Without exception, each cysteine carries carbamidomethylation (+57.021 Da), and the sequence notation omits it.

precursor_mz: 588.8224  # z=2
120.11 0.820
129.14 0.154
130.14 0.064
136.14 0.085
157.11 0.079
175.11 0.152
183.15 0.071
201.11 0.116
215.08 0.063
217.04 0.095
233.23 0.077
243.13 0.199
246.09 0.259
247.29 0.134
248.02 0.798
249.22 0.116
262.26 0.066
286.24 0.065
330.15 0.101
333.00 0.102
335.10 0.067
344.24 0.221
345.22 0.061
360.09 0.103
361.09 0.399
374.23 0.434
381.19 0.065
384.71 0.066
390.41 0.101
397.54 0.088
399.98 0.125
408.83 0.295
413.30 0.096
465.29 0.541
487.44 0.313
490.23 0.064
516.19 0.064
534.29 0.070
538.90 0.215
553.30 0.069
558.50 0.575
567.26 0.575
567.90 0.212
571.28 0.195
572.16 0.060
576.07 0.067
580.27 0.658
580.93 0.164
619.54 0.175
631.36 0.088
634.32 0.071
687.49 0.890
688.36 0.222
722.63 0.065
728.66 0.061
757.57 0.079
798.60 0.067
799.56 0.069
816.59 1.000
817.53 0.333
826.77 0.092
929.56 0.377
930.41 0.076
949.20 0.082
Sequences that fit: {"M[Oxidation]VNELSLKAR": 0.98}
Modified residues: oxidation on M1; Chemical formula: C49H89N15O16S; Calculated mass: 1175.6332 Da; Precursor error: -2.5 ppm; Bond coverage: 6 of 9; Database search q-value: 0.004; Observed mass: 1175.630 Da; Order not fixed by the main ion series: M1-N3, L5-S6
Interpreted peaks: [(120.11, "a1"), (157.11, "y1-H2O"), (175.11, "y1"), (246.09, "y2"), (333.00, "a3"), (344.24, "b3-NH3 or y6^2"), (361.09, "b3"), (374.23, "y3"), (408.83, "y7^2"), (487.44, "y4"), (490.23, "b4"), (580.27, "p-H2O^2"), (687.49, "y6"), (688.36, "y6 M+1"), (798.60, "y7-H2O"), (799.56, "y7-NH3"), (816.59, "y7"), (817.53, "y7 M+1")]

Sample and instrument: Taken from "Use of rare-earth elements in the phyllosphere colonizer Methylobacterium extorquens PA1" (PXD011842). The sample was sourced from Methylorubrum extorquens PA1. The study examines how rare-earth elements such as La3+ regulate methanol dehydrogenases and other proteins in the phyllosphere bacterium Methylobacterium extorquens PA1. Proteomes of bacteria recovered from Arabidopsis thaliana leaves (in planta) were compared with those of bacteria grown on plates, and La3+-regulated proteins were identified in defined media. Conditions of this sample: strain: PA1; material: bacterial cells. Peptides were produced with trypsin as the protease. MS/MS on Orbitrap Fusion, fragmentation by HCD. Fragments were measured at unit resolution, so match them within 0.5 m/z.